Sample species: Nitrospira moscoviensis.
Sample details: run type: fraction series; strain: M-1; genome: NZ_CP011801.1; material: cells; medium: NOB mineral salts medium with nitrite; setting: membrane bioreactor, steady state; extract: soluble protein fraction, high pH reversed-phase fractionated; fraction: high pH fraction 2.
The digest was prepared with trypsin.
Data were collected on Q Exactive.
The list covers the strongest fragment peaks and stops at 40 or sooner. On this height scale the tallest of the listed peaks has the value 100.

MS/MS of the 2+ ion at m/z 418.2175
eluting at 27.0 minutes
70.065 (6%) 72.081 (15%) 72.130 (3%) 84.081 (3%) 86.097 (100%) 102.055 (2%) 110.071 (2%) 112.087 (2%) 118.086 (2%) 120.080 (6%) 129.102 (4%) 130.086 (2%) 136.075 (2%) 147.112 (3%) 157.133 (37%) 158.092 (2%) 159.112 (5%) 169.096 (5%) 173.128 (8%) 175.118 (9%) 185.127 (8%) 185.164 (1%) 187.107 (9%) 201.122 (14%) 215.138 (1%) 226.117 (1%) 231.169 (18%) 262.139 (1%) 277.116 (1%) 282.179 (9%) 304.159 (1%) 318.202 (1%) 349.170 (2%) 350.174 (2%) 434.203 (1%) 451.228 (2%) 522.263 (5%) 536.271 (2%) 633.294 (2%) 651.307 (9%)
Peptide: AIEAFER
Confidence in the match: almost certain, 98%
Modifications: none
Molecular formula: C37H58N10O12
Calculated monoisotopic mass: 834.4236 Da
Bonds covered: 5 of 6
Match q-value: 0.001
Taxon: Nitrospira moscoviensis
Precursor neutral mass: 834.420 Da
Assigned peaks:
86.097 Imm-L/I
102.055 Imm-E
112.087 Imm-R-17
120.080 Imm-F
157.133 a2
158.092 y1-17
175.118 y1
185.127 b2
277.116 int FE
304.159 y2
434.203 y3-17
451.228 y3
522.263 y4
633.294 y5-18
651.307 y5